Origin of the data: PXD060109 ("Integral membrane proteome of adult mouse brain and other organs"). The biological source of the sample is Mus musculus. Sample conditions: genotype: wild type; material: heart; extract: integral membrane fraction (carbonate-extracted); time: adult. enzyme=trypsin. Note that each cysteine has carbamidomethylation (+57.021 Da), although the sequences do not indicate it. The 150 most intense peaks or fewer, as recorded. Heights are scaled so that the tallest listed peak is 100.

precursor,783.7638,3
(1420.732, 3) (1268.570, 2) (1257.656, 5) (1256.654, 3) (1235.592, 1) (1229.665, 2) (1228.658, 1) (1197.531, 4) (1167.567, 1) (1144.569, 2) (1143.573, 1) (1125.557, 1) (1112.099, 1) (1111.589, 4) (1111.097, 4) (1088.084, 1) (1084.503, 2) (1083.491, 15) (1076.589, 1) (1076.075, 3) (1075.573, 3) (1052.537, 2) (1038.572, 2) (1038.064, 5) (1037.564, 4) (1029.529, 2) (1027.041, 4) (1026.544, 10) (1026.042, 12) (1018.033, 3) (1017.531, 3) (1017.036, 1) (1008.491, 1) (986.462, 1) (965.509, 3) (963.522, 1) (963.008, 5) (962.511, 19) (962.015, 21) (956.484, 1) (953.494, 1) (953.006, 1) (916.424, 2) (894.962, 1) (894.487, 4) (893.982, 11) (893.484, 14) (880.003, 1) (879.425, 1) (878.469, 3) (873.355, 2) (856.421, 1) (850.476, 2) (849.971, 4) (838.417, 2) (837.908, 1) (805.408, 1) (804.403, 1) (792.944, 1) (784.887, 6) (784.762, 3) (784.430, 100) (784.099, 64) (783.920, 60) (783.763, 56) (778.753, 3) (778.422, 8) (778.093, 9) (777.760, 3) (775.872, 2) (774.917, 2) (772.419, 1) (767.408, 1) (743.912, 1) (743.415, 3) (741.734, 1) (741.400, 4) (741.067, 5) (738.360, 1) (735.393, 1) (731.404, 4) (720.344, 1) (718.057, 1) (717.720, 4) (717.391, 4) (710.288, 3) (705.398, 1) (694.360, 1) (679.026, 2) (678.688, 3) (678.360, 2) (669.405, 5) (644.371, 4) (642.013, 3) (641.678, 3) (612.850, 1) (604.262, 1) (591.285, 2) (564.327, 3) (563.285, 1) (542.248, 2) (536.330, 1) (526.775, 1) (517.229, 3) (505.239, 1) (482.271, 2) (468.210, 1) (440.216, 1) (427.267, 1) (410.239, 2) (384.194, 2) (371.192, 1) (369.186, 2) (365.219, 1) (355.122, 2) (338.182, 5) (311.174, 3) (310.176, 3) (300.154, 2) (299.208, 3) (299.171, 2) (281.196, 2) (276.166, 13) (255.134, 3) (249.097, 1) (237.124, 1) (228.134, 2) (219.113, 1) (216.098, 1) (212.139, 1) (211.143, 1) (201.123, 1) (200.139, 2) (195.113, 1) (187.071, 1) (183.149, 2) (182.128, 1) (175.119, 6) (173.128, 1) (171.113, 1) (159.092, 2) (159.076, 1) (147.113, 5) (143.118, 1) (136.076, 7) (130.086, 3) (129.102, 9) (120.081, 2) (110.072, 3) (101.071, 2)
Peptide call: KAVQHSNVVINLIGREWETR (confidence 0.99)
Modified residues: none
Monoisotopic mass: 2348.2713 Da
Error: -0.7 ppm
Share of listed intensity explained: 64%
Cleavages seen: 12 of 19
Source protein: NADH dehydrogenase [ubiquinone] 1 alpha subcomplex subunit 9, mitochondrial (Ndufa9, Q9DC69)
Taxon: Mus musculus
Observed mass: 2348.270 Da
Residues the ladder does not order: I10-E16, W17-E18
Ion assignments: [(175.119, "y1"), (276.166, "y2"), (591.285, "y4"), (743.415, "y12++"), (792.944, "y13++"), (849.971, "y14++"), (893.484, "y15++"), (962.015, "y16++"), (1026.042, "y17++"), (1075.573, "y18++"), (717.391, "y18+++"), (1111.097, "y19++"), (741.067, "y19+++"), (200.139, "b2"), (299.208, "b3"), (427.267, "b4"), (564.327, "b5"), (482.271, "b9++"), (880.003, "b16++"), (1037.564, "b18++"), (1088.084, "b19++"), (916.424, "y7-NH3"), (953.006, "y16-H2O++"), (953.494, "y16-NH3++"), (1017.036, "y17-H2O++"), (1017.531, "y17-NH3++"), (182.128, "b2-H2O"), (281.196, "b3-H2O"), (410.239, "b4-NH3"), (536.330, "a5"), (777.760, "parent-H2O+++"), (778.093, "parent-NH3+++"), (783.763, "parent+++"), (143.118, "AV-CO internal"), (171.113, "AV internal"), (228.134, "VQ internal"), (299.171, "AVQ internal"), (101.071, "immonium Q"), (110.072, "immonium H"), (159.092, "immonium W"), (717.720, "y18+++ iso1"), (718.057, "y18+++ iso2"), (741.400, "y19+++ iso1"), (741.734, "y19+++ iso2"), (743.912, "y12++ iso1"), (778.422, "parent-NH3+++ iso1"), (778.753, "parent-NH3+++ iso2"), (784.099, "parent+++ iso1"), (784.430, "parent+++ iso2"), (784.762, "parent+++ iso3"), (850.476, "y14++ iso1"), (893.982, "y15++ iso1"), (894.487, "y15++ iso2"), (962.511, "y16++ iso1"), (963.008, "y16++ iso2"), (1018.033, "y17-NH3++ iso1"), (1026.544, "y17++ iso1"), (1027.041, "y17++ iso2"), (1038.064, "b18++ iso1"), (1038.572, "b18++ iso2"), (1076.075, "y18++ iso1")]